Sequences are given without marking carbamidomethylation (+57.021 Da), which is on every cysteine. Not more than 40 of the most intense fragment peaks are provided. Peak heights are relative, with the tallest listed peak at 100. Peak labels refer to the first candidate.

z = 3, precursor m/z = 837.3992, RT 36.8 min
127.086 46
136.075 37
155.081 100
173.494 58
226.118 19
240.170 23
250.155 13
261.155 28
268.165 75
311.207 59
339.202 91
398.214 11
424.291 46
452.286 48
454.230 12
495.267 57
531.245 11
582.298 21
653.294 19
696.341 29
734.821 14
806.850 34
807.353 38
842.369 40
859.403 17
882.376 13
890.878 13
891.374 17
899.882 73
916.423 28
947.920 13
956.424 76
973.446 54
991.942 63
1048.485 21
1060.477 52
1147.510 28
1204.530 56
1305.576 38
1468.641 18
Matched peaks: [(1060.477, "y10"), (1147.510, "y11"), (1204.530, "y12"), (1305.576, "y13"), (653.294, "y13^2+")]
Peptide: HNPSIGEGSVGGLTGSLSASGSHMDR - 60%

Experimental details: Enzyme: trypsin. Mass spectrometer Orbitrap Fusion, fragmentation HCD.